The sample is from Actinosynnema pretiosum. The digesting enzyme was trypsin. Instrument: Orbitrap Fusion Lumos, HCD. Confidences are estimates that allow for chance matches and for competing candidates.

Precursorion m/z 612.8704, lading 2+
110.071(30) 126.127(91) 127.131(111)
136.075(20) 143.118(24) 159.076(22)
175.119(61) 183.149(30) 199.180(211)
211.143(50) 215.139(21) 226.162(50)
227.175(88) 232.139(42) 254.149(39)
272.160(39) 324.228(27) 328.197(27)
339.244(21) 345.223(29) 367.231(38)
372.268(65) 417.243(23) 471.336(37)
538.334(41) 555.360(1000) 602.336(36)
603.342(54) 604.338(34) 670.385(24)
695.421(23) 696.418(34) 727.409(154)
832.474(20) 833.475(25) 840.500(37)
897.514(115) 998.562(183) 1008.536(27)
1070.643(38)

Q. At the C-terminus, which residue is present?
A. Arginine (R)

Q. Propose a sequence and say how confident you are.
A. LLTGIGDPLLGR (confident, 99%)

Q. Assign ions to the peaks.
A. 555.360 -> b6; 199.180 -> a2; 998.562 -> y10; 727.409 -> y7; 897.514 -> y9; 227.175 -> b2; 175.119 -> y1; 211.143 -> int(PL); 232.139 -> y2; 538.334 -> y5-NH3; 272.160 -> int(LTG); 254.149 -> int(LTG-H2O); 367.231 -> b4-H2O; 840.500 -> y8; 183.149 -> int(PL-CO); 345.223 -> y3; 324.228 -> int(PLL); 328.197 -> y3-NH3; 670.385 -> b7; 159.076 -> int(TG); 215.139 -> int(LT)

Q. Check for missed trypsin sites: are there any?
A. It has none.